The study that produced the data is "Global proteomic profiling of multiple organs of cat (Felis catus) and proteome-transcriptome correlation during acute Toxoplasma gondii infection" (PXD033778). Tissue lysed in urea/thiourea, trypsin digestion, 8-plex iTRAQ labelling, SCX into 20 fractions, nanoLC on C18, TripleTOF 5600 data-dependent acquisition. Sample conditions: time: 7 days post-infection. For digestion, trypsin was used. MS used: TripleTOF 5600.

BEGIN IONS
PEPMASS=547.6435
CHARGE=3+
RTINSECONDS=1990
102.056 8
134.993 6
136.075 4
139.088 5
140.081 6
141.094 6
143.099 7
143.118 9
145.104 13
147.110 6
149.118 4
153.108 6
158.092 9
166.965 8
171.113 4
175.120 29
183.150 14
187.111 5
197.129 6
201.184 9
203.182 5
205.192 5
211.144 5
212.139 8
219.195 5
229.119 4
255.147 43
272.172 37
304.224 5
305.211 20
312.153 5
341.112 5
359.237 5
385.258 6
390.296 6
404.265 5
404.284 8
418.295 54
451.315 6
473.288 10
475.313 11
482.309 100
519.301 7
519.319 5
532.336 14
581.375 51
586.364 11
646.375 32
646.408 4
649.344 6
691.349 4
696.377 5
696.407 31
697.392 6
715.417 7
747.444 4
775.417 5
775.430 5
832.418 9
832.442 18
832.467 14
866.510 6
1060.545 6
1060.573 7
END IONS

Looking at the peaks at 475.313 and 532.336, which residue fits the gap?
The difference is 57.023, which corresponds to glycine (G), residue mass 57.021.

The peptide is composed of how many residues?
A total of 13 residues.

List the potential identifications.
[iTRAQ8plex]-IGGNEGIDVPIPR [99%]

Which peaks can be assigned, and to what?
| m/z | ion |
|---|---|
| 102.056 | immonium E |
| 143.118 | internal GI-CO |
| 158.092 | y(1)-NH3 |
| 171.113 | internal GI |
| 175.120 | y(1) |
| 183.150 | internal PI-CO |
| 197.129 | internal VP |
| 211.144 | internal PI |
| 229.119 | internal ID |
| 255.147 | y(2)-NH3 |
| 272.172 | y(2) |
| 305.211 | cleaved tag |
| 312.153 | internal DVP |
| 385.258 | y(3) |
| 390.296 | a(1) |
| 418.295 | b(1) |
| 475.313 | b(2) |
| 482.309 | y(4) |
| 532.336 | b(3) |
| 581.375 | y(5) |
| 646.375 | b(4) |
| 696.407 | y(6) |
| 775.430 | b(5) |
| 832.442 | b(6) |
| 866.510 | y(8) |
| 1060.545 | b(8) |

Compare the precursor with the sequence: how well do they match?
Against the calculated m/z of 547.6473, the error is -6.9 ppm.

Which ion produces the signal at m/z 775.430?
m/z 775.430 corresponds to b(5), i.e. the first 5 residues (IGGNE), charge 1+.

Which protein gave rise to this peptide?
K Homology domain-containing protein (FUBP1, A0ABI7XHV3), residues 272 to 284.

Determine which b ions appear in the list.
b1, b2, b3, b4, b5, b6 and b8.